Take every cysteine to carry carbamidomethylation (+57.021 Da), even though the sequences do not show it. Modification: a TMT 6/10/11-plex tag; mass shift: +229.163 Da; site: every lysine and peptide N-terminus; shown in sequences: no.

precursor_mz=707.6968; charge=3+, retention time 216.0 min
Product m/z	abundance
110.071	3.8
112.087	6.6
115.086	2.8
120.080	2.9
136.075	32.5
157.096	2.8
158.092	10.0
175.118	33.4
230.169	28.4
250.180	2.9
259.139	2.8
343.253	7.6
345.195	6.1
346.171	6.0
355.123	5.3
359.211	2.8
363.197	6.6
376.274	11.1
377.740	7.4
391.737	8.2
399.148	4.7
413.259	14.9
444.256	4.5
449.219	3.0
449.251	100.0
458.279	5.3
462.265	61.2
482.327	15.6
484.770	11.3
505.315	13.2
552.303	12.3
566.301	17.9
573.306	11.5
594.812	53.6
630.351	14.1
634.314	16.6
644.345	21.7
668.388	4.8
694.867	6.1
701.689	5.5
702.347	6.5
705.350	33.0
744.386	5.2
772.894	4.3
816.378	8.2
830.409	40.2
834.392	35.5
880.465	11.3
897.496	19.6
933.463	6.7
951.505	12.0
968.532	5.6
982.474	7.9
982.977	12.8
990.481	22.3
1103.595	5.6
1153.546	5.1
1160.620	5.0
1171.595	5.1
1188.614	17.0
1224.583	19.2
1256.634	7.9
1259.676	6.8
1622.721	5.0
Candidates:
1. LRPGEDAYGVEAGDVSTR - confident
Molecular formula: C87[13C]4H146N25[15N]O32 | Explained intensity: 80% | Species: Chlamydomonas reinhardtii | Residues the ladder does not order: P3-E5, S16-T17
Identified fragments: [(112.09, "imm R-NH3"), (136.08, "imm Y"), (157.10, "int(GV)"), (158.09, "y1-NH3"), (175.12, "y1"), (230.17, "whole tag"), (250.18, "b2^2"), (259.14, "y2-NH3"), (343.25, "b1"), (346.17, "y3-NH3"), (363.20, "y3"), (391.74, "b5^2"), (399.15, "int(PGED)"), (444.26, "y4-H2O"), (449.25, "b6^2"), (462.27, "y4"), (482.33, "b2-NH3"), (484.77, "b7^2"), (566.30, "b8^2"), (594.81, "b9^2"), (634.31, "y6"), (644.35, "b10^2"), (701.69, "parent-H2O^3"), (705.35, "y7"), (744.39, "b12^2"), (772.89, "b13^2"), (816.38, "y8-H2O"), (830.41, "b14^2"), (834.39, "y8"), (880.47, "b6-NH3"), (897.50, "b6"), (933.46, "y9"), (951.51, "b7-NH3"), (968.53, "b7"), (990.48, "y10"), (1153.55, "y11"), (1160.62, "a9"), (1171.60, "b9-NH3"), (1188.61, "b9"), (1224.58, "y12"), (1622.72, "y16")]

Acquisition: Organism of origin: Chlamydomonas reinhardtii. Sample details: method: TMT 6-plex, Q Exactive Plus. For digestion, trypsin was used. Method used for fragmentation: HCD.